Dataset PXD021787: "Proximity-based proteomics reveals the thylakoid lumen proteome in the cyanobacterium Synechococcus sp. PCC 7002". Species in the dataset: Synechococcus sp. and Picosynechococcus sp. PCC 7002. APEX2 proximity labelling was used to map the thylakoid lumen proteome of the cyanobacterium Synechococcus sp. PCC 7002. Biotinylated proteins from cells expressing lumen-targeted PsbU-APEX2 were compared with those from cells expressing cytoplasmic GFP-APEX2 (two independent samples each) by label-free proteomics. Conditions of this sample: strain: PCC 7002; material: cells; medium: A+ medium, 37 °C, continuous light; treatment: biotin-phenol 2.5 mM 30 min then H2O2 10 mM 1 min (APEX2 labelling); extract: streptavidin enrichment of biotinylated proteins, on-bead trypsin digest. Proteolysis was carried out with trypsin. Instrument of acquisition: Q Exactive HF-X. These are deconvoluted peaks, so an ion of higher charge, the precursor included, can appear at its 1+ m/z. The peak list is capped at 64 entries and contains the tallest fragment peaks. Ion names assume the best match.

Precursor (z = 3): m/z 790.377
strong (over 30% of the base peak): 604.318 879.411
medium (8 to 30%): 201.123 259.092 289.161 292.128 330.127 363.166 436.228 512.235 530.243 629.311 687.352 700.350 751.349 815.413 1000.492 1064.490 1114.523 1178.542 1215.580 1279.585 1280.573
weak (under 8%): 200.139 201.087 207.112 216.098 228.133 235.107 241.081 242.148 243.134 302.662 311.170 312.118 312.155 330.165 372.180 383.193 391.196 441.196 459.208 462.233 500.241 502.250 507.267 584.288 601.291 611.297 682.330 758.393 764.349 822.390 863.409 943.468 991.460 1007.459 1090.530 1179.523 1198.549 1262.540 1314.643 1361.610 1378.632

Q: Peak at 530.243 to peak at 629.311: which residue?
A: Here the gap is 99.068, a match for valine (V) with its residue mass of 99.068.

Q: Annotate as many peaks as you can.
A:
  200.139 int(QV-CO)
  201.087 int(EA)
  201.123 b2
  207.112 int(AY-CO)
  216.098 int(TN)
  228.133 int(QV)
  235.107 int(AY)
  241.081 int(EE-H2O)
  242.148 int(AVA)
  243.134 int(LE)
  259.092 int(EE)
  289.161 y3
  292.128 int(YQ)
  302.662 y6^2
  312.118 int(EEA-H2O)
  312.155 b3-H2O
  330.127 int(EEA)
  330.165 b3
  363.166 int(AYQ)
  391.196 int(YQV)
  436.228 y4
  441.196 b4-H2O
  459.208 b4
  462.233 int(VAYQ)
  502.250 a5
  507.267 y5
  512.235 b5-H2O
  530.243 b5
  604.318 y6
  611.297 b6-H2O
  629.311 b6
  682.330 b7-H2O
  687.352 y7-CH4SO
  700.350 b7
  751.349 y7
  758.393 y8-CH4SO
  815.413 y9-CH4SO
  822.390 y8
  863.409 b8
  879.411 y9
  943.468 y10-CH4SO
  991.460 b9
  1000.492 y11-CH4SO
  1007.459 y10
  1064.490 y11
  1090.530 b10
  1178.542 y12
  1215.580 y13-CH4SO
  1262.540 y13-NH3
  1279.585 y13
  1314.643 y14-CH4SO
  1361.610 y14-NH3
  1378.632 y14

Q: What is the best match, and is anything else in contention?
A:
* SLEEAVAYQVTNGQGAM[+15.9949]PAFGGR	99%

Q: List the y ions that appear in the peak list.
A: y3, y4, y5, y6, y7, y8, y9, y10, y11, y12, y13 and y14.

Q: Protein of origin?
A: Cytochrome c6 (petJ, O30881, Picosynechococcus sp.), residues 73 to 95.

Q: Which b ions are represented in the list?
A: b2, b3, b4, b5, b6, b7, b8, b9 and b10.

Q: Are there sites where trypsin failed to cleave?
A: None.